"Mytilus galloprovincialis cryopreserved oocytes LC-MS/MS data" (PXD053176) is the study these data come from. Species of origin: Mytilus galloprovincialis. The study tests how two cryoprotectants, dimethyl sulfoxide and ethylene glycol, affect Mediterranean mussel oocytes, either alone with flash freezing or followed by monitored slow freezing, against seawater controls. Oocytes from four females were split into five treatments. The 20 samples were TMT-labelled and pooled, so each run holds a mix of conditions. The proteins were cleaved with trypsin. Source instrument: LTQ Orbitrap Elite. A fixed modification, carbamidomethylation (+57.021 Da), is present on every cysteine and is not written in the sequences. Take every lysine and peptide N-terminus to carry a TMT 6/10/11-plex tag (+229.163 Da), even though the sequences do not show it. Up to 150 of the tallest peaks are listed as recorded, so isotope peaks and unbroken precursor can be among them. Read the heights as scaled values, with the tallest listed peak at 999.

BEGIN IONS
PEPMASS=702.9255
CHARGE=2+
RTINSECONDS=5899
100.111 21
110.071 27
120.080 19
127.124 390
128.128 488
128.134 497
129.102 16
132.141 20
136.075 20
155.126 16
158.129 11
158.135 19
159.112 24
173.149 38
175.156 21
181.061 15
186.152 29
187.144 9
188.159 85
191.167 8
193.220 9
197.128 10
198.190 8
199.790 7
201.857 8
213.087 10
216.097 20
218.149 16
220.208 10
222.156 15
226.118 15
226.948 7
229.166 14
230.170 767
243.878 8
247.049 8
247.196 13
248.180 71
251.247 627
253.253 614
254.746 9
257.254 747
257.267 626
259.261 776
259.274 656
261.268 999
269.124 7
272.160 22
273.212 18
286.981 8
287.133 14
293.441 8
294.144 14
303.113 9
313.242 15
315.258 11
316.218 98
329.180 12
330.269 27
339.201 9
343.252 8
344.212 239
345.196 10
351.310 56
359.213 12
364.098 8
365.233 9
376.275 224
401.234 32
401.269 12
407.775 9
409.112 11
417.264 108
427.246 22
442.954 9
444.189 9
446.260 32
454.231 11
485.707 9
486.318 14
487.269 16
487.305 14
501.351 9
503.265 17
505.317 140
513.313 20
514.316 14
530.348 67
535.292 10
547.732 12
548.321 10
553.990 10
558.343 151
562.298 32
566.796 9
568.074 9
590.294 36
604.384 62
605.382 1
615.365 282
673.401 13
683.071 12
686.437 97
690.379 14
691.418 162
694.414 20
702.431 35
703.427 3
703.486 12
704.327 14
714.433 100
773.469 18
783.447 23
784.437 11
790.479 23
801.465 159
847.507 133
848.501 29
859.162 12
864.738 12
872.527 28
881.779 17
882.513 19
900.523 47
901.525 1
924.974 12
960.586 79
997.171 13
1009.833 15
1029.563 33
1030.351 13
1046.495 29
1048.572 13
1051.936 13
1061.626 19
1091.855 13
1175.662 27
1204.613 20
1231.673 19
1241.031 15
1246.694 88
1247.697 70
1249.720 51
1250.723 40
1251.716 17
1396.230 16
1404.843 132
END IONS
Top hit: NTLGVSVEK [secure]
Mods: only the fixed ones | Monoisotopic mass: 1403.8390 Da | Backbone bonds with an ion: 8 of 8 | Source protein: Fatty acid amide hydrolase 2 (MGAL_10B065968, A0A8B6C851) | Taxon: Mytilus galloprovincialis | Observed mass: 1403.836 Da | Order not fixed by the main ion series: none
Fragment ions:
376.275 y1
505.317 y2
604.384 y3
691.418 y4
790.479 y5
847.507 y6
960.586 y7
344.212 b1
558.343 b3
615.365 b4
714.433 b5
801.465 b6
487.305 y2-H2O
673.401 y4-H2O
427.246 b2-H2O
783.447 b6-H2O
784.437 b6-NH3
316.218 a1
417.264 a2
530.348 a3
686.437 a5
773.469 a6
694.414 precursor-NH3²⁺
1404.843 precursor
272.160 int. TLG
230.170 intact tag
127.124 tag reporter
128.128 tag reporter
128.134 tag reporter
605.382 y3 13C